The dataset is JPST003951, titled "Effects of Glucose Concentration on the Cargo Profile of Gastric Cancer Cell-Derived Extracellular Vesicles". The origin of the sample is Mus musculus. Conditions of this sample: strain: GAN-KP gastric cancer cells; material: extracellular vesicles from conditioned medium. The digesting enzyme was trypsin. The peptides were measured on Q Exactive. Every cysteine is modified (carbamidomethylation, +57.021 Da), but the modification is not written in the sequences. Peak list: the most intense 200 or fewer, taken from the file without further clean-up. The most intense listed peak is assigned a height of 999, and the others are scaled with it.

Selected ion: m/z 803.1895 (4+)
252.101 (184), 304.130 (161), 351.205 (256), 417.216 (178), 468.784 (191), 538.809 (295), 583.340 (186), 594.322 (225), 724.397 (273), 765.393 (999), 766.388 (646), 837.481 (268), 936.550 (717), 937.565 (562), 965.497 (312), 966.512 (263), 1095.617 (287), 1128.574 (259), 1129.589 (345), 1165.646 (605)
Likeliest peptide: (+42.01)-SEPIRVLVTGAAGQIAYSLLYSIGNGSVFGK, strong
Molecular formula: C146H233N37O44 | Precursor error: +4.9 ppm | Bond coverage: 9 of 30 | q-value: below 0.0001 | Protein: Malate dehydrogenase, cytoplasmic (Mdh1, P14152) | Residues: 2-32 | Observed mass: 3208.729 Da
Interpreted peaks: 351.205 y_3, 468.784 b_8++, 538.809 b_10-H2O++, 583.340 b_11++, 594.322 y_6, 724.397 b_6, 765.393 y_8, 837.481 b_7, 936.550 b_8, 965.497 y_10, 1128.574 y_11, 1165.646 b_11